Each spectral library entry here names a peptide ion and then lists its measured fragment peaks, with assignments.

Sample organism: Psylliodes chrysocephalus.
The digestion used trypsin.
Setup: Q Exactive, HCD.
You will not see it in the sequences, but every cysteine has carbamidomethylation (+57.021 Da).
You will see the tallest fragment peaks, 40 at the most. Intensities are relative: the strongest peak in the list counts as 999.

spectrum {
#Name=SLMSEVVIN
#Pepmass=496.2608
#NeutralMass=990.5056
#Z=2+
* 70.066 ; intensité 108
* 72.081 ; intensité 231 (V immonium)
* 86.097 ; intensité 852 (L/I immonium)
* 87.056 ; intensité 127 (N immonium)
* 104.053 ; intensité 72 (M immonium)
* 120.081 ; intensité 774
* 129.102 ; intensité 55
* 133.061 ; intensité 999 (y1)
* 136.076 ; intensité 176
* 143.118 ; intensité 210
* 147.113 ; intensité 93
* 171.113 ; intensité 119
* 171.149 ; intensité 64 (internal-VV-CO)
* 173.128 ; intensité 273 (a2)
* 175.119 ; intensité 62
* 185.164 ; intensité 62 (internal-VI-CO)
* 199.144 ; intensité 50 (internal-VV)
* 201.123 ; intensité 159 (b2)
* 213.160 ; intensité 61 (internal-VI)
* 219.149 ; intensité 46
* 229.118 ; intensité 86 (y2-NH3)
* 245.092 ; intensité 67
* 246.145 ; intensité 235 (y2)
* 316.150 ; intensité 103 (internal-SEV)
* 336.700 ; intensité 83
* 337.201 ; intensité 133
* 348.122 ; intensité 44 (internal-MSE)
* 410.736 ; intensité 86
* 415.219 ; intensité 56 (internal-SEVV)
* 447.190 ; intensité 70 (internal-MSEV)
* 498.254 ; intensité 51
* 512.219 ; intensité 50
* 530.228 ; intensité 89 (b5-H2O)
* 548.236 ; intensité 50 (b5)
* 629.297 ; intensité 92 (b6-H2O)
* 647.303 ; intensité 82 (b6)
* 672.407 ; intensité 87
* 673.397 ; intensité 229
* 728.358 ; intensité 47 (b7-H2O)
* 820.458 ; intensité 47
}
Estimated probability: 0.99

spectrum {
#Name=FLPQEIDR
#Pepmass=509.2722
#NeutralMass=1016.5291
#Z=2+
* 71.069 ; intensité 34
* 84.262 ; intensité 16
* 86.097 ; intensité 159 (L/I immonium)
* 115.087 ; intensité 50
* 120.081 ; intensité 469 (F immonium)
* 175.119 ; intensité 169 (y1)
* 198.124 ; intensité 43 (internal-PQ-CO)
* 226.118 ; intensité 130 (internal-PQ)
* 233.165 ; intensité 564 (a2)
* 261.160 ; intensité 89 (b2)
* 290.144 ; intensité 23 (y2)
* 322.166 ; intensité 26
* 355.160 ; intensité 39 (internal-PQE)
* 370.684 ; intensité 76 (y6-NH3++)
* 371.184 ; intensité 175
* 379.195 ; intensité 400 (y6++)
* 379.697 ; intensité 999
* 403.230 ; intensité 62 (y3)
* 436.241 ; intensité 11
* 532.272 ; intensité 134 (y4)
* 643.309 ; intensité 42 (y5-NH3)
* 660.332 ; intensité 90 (y5)
* 661.333 ; intensité 129
* 740.363 ; intensité 10 (y6-NH3)
* 757.234 ; intensité 12
* 757.382 ; intensité 222 (y6)
* 758.386 ; intensité 526
* 758.546 ; intensité 11
}
Estimated probability: 0.99

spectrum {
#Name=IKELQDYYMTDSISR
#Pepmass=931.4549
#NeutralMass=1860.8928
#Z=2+
* 129.102 ; intensité 999
* 175.119 ; intensité 166 (y1)
* 215.139 ; intensité 69
* 240.134 ; intensité 72
* 242.186 ; intensité 446 (b2)
* 262.151 ; intensité 107 (y2)
* 272.171 ; intensité 70
* 286.139 ; intensité 219
* 305.128 ; intensité 70
* 311.172 ; intensité 90
* 353.220 ; intensité 94 (b3-H2O)
* 371.229 ; intensité 523 (b3)
* 388.165 ; intensité 75
* 399.224 ; intensité 345
* 462.267 ; intensité 481 (y4)
* 482.262 ; intensité 79
* 484.313 ; intensité 91 (b4)
* 577.293 ; intensité 120 (y5)
* 612.375 ; intensité 119 (b5)
* 678.340 ; intensité 226 (y6)
* 716.338 ; intensité 390
* 727.403 ; intensité 197 (b6)
* 809.383 ; intensité 309 (y7)
* 874.910 ; intensité 468 (y14++)
* 886.445 ; intensité 122
* 890.466 ; intensité 79 (b7)
* 922.447 ; intensité 133 (p-H2O++)
* 972.446 ; intensité 487 (y8)
* 975.562 ; intensité 984
* 1003.520 ; intensité 92
* 1053.524 ; intensité 77 (b8)
* 1135.512 ; intensité 518 (y9)
* 1250.534 ; intensité 759 (y10)
* 1291.656 ; intensité 119
* 1361.585 ; intensité 79
* 1378.597 ; intensité 565 (y11)
* 1491.679 ; intensité 493 (y12)
* 1602.707 ; intensité 69 (y13-H2O)
* 1603.705 ; intensité 79 (y13-NH3)
* 1620.717 ; intensité 621 (y13)
}
Estimated probability: 0.99

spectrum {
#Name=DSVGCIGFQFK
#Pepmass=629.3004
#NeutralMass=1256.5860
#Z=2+
* 101.071 ; intensité 84 (Q immonium)
* 120.081 ; intensité 272 (F immonium)
* 129.102 ; intensité 185 (y1-H2O)
* 130.087 ; intensité 108 (y1-NH3)
* 133.043 ; intensité 91 (C(cam) immonium)
* 136.076 ; intensité 608
* 147.113 ; intensité 222 (y1)
* 159.113 ; intensité 131
* 175.071 ; intensité 228 (a2)
* 175.119 ; intensité 102
* 185.055 ; intensité 85 (b2-H2O)
* 201.123 ; intensité 169
* 203.066 ; intensité 420 (b2)
* 218.059 ; intensité 128 (internal-GC)
* 229.119 ; intensité 128
* 242.150 ; intensité 150
* 244.165 ; intensité 120
* 249.160 ; intensité 400
* 256.129 ; intensité 140
* 263.102 ; intensité 107
* 276.133 ; intensité 81 (internal-FQ)
* 277.155 ; intensité 107 (y2-NH3)
* 284.124 ; intensité 487 (b3-H2O)
* 294.181 ; intensité 276 (y2)
* 302.135 ; intensité 101 (b3)
* 317.128 ; intensité 110 (internal-VGC)
* 333.155 ; intensité 126 (internal-GFQ)
* 359.156 ; intensité 104 (b4)
* 404.230 ; intensité 86 (y3-H2O)
* 405.215 ; intensité 118 (y3-NH3)
* 422.241 ; intensité 140 (y3)
* 569.312 ; intensité 128 (y4)
* 626.329 ; intensité 626 (y5)
* 689.850 ; intensité 186
* 690.352 ; intensité 221
* 739.413 ; intensité 361 (y6)
* 899.443 ; intensité 206 (y7)
* 956.466 ; intensité 999 (y8)
* 1016.523 ; intensité 119
* 1055.535 ; intensité 97 (y9)
}
Estimated probability: 0.99

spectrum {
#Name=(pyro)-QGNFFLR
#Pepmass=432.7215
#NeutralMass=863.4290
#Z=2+
* 70.066 ; intensité 137
* 72.081 ; intensité 89
* 84.045 ; intensité 44 (a1)
* 84.082 ; intensité 53
* 86.097 ; intensité 404 (L/I immonium)
* 87.056 ; intensité 67 (N immonium)
* 120.081 ; intensité 999 (F immonium)
* 129.102 ; intensité 100
* 130.086 ; intensité 44
* 136.076 ; intensité 40
* 147.113 ; intensité 96
* 169.061 ; intensité 144 (b2)
* 169.133 ; intensité 31
* 175.119 ; intensité 564 (y1)
* 199.180 ; intensité 30
* 201.123 ; intensité 34
* 204.134 ; intensité 45
* 217.097 ; intensité 93
* 232.140 ; intensité 76
* 233.165 ; intensité 37
* 234.124 ; intensité 46
* 235.107 ; intensité 110
* 238.082 ; intensité 49
* 260.196 ; intensité 119
* 263.102 ; intensité 88
* 271.176 ; intensité 43 (y2-NH3)
* 283.104 ; intensité 564 (b3)
* 288.203 ; intensité 696 (y2)
* 331.211 ; intensité 56
* 331.668 ; intensité 51
* 342.200 ; intensité 33
* 375.222 ; intensité 41
* 385.150 ; intensité 126
* 402.177 ; intensité 152 (a4)
* 430.171 ; intensité 115 (b4)
* 435.271 ; intensité 541 (y3)
* 445.255 ; intensité 35
* 532.219 ; intensité 107
* 582.337 ; intensité 81 (y4)
* 601.389 ; intensité 52
}
Estimated probability: 0.99

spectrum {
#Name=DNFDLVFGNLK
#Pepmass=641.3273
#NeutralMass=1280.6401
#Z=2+
* 110.071 ; intensité 87
* 120.081 ; intensité 403 (F immonium)
* 129.103 ; intensité 200 (y1-H2O)
* 136.076 ; intensité 336
* 147.113 ; intensité 160 (y1)
* 159.092 ; intensité 101
* 169.134 ; intensité 194
* 175.119 ; intensité 105
* 185.056 ; intensité 202
* 195.040 ; intensité 81
* 197.128 ; intensité 105
* 201.123 ; intensité 78
* 202.083 ; intensité 155 (a2)
* 212.066 ; intensité 112 (b2-H2O)
* 213.051 ; intensité 176 (b2-NH3)
* 230.077 ; intensité 999 (b2)
* 233.129 ; intensité 100
* 260.197 ; intensité 116 (y2)
* 261.123 ; intensité 137
* 263.102 ; intensité 86 (internal-FD)
* 305.107 ; intensité 86
* 319.140 ; intensité 130 (internal-FGN)
* 332.124 ; intensité 153
* 360.117 ; intensité 124 (b3-NH3)
* 374.241 ; intensité 79 (y3)
* 377.144 ; intensité 98 (b3)
* 431.261 ; intensité 319 (y4)
* 475.146 ; intensité 217 (b4-NH3)
* 492.173 ; intensité 178 (b4)
* 559.319 ; intensité 232
* 578.330 ; intensité 698 (y5)
* 677.401 ; intensité 582 (y6)
* 696.865 ; intensité 117
* 790.484 ; intensité 294 (y7)
* 905.511 ; intensité 337 (y8)
* 920.503 ; intensité 201
* 921.505 ; intensité 272
* 1019.579 ; intensité 104
* 1020.572 ; intensité 194
* 1052.576 ; intensité 203 (y9)
}
Estimated probability: 0.99